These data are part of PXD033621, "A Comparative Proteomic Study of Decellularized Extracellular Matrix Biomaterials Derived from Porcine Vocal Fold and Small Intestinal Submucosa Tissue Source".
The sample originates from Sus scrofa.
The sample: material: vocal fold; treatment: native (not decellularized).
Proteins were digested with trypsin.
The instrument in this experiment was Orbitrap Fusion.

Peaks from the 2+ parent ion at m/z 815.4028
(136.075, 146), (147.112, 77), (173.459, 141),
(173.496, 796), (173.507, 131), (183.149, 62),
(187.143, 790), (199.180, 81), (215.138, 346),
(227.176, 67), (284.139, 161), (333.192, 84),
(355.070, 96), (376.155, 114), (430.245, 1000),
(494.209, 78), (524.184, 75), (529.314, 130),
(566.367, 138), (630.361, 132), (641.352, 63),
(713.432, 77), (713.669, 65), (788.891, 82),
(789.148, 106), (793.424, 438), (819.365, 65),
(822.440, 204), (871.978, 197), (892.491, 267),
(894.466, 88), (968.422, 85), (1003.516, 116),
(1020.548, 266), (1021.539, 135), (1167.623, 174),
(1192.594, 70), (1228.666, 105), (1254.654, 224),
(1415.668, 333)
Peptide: TLC[Carboxymethyl]SFQVYTVPWK
Confidence: secure
Modifications: carboxymethylation on C3
Mass error: +0.1 ppm
Intensity explained: 63%
Backbone bonds with an ion: 11 of 12
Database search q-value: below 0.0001
Ion assignments:
147.112 y1
333.192 y2
430.245 y3
529.314 y4
630.361 y5
793.424 y6
892.491 y7
1020.548 y8
1167.623 y9
1254.654 y10
1415.668 y11
215.138 b2
376.155 b3
1003.516 y8-NH3
819.365 b7-H2O
187.143 a2
284.139 int. PW
524.184 int. C[Carboxymethyl]SFQ
136.075 imm. Y